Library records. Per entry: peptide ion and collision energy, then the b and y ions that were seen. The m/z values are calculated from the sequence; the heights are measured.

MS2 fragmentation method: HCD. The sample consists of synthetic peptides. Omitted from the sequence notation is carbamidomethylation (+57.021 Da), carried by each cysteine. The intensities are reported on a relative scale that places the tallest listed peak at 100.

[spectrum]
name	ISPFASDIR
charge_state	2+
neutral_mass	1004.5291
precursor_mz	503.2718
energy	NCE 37
#  m/z  RA  Annotation
1  175.119  20  y1
2  201.123  12  b2
3  288.203  53  y2
4  403.214  22  y7^2
5  490.262  25  y4
6  561.299  96  y5
7  708.367  100  y6
8  805.420  44  y7
9  892.452  8  y8

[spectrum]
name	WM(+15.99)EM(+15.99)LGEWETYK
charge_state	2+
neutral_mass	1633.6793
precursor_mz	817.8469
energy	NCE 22
#  m/z  RA  Annotation
1  147.113  13  y1
2  310.176  19  y2
3  334.122  64  b2
4  411.224  23  y3
5  463.165  17  b3
6  540.266  19  y4
7  610.200  17  b4
8  723.284  21  b5
9  724.807  23  y11^2
10  726.346  30  y5
11  780.305  4  b6
12  855.388  9  y6
13  909.348  13  b7
14  912.410  66  y7
15  1025.494  28  y8
16  1095.427  6  b8
17  1172.529  23  y9
18  1224.470  9  b9
19  1301.572  100  y10
20  1325.518  9  b10
21  1448.607  9  y11
22  1488.581  9  b11

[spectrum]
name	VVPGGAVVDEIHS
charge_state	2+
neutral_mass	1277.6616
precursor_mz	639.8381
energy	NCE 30
#  m/z  RA  Annotation
1  199.144  6  b2
2  243.109  15  y2
3  356.193  4  y3
4  481.277  6  b6
5  485.235  3  y4
6  540.770  100  y11^2
7  590.304  2  y12^2
8  600.262  7  y5
9  699.331  13  y6
10  798.399  8  y7
11  869.436  2  y8
12  926.458  6  y9
13  983.479  11  y10
14  1080.532  13  y11

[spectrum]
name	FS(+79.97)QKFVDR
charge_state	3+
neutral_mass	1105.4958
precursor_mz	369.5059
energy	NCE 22
#  m/z  RA  Annotation
1  175.119  27  y1
2  195.111  3  y3^2
3  268.645  10  y4^2
4  286.117  5  b4^2
5  290.146  46  y2
6  315.074  6  b2
7  332.692  16  y5^2
8  359.652  3  b5^2
9  389.214  85  y3
10  396.722  9  y6^2
11  480.221  43  y7^2
12  536.283  100  y4
13  571.228  4  b4
14  664.378  14  y5

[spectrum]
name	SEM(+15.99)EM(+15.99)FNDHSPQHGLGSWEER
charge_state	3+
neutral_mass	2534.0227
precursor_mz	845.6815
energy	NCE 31
#  m/z  RA  Annotation
1  175.119  26  y1
2  217.082  36  b2
3  304.162  50  y2
4  364.117  11  b3
5  493.160  8  b4
6  535.754  49  y9^2
7  619.283  6  y4
8  640.195  10  b5
9  648.310  64  y11^2
10  691.826  33  y12^2
11  706.315  6  y5
12  760.355  65  y13^2
13  763.337  46  y6
14  817.869  24  y14^2
15  830.312  6  b14^2
16  874.890  43  y15^2
17  933.442  100  y8
18  948.425  55  y16^2
19  1021.942  31  y17^2
20  1070.501  31  y9
21  1086.464  37  y18^2
22  1295.613  31  y11